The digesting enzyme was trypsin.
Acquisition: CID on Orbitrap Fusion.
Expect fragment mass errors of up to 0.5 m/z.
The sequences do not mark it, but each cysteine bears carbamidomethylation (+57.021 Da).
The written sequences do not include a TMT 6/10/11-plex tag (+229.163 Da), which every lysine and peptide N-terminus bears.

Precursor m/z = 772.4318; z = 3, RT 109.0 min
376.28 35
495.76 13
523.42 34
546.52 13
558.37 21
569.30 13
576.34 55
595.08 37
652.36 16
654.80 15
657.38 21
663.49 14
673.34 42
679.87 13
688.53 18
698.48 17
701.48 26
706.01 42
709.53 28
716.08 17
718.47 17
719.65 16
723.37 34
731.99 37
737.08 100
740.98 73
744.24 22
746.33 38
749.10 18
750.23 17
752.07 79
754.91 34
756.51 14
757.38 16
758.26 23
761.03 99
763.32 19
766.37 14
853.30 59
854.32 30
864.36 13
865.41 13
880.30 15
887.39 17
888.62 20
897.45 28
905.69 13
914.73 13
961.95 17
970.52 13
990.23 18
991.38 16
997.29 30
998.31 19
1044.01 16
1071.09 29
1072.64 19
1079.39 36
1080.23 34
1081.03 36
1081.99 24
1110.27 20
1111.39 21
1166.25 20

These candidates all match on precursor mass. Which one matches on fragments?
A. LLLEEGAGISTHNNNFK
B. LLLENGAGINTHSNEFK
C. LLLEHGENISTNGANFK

Candidate B, LLLENGAGINTHSNEFK.

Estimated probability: 99%
Labelled peaks:
376.28  y1
523.42  y2
569.30  b3
652.36  y3
663.49  b11^2
688.53  y10^2
698.48  b4
731.99  b12^2
766.37  y4
853.30  y5
854.32  y5 isotope
970.52  b16^2